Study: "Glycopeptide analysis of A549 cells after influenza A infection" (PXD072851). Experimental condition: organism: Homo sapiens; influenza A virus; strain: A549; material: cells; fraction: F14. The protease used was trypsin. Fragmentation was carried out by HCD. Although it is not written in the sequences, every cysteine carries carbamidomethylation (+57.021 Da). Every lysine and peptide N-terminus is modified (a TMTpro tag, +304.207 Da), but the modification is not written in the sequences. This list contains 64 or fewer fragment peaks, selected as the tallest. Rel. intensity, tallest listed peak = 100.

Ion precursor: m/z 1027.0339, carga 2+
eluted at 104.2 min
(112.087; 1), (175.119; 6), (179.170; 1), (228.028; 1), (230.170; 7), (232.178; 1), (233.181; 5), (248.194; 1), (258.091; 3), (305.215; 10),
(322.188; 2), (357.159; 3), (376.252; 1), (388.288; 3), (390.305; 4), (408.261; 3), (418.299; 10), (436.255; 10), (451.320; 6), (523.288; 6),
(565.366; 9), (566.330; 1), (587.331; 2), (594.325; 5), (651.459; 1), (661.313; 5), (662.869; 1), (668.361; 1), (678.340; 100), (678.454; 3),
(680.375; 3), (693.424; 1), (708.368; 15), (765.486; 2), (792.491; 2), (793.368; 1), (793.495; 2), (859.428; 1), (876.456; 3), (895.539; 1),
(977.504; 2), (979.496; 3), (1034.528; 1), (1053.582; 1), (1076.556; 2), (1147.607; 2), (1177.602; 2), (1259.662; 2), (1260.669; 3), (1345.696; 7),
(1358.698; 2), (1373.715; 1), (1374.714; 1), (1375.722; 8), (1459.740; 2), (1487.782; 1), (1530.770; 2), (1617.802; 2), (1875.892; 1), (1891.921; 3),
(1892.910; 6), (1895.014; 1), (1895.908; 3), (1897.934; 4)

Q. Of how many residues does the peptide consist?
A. Peptide length = 16 residues.

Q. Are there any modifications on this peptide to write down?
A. No reportable modification.

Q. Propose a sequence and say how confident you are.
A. MSANPATGLLDPCVFR
Confidence: near certain
Also possible: none found

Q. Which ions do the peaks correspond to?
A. y1 = 175.119, y2 = 322.188, y5 = 678.340, y6 = 793.368, y9 = 1076.556, y10 = 1177.602, y12 = 1345.696, y13 = 1459.740, y14 = 1530.770, y15 = 1617.802, b1 = 436.255, b2 = 523.288, b3 = 594.325, b4 = 708.368, b6 = 876.456, b7 = 977.504, b8 = 1034.528, b9 = 1147.607, b11 = 1375.722, y5-NH3 = 661.313, b6-NH3 = 859.428, b11-NH3 = 1358.698, a1 = 408.261, a3 = 566.330, a4 = 680.375, internal PC = 258.091, internal PCV = 357.159, immonium R-NH3 = 112.087, whole tag = 305.215
Likely interfering peptide: LFLSFSGSDVQNK (2+), giving y1 = 451.320, b2 = 565.366, b3 = 678.454, y3 = 693.424, b4 = 765.486, y4 = 792.491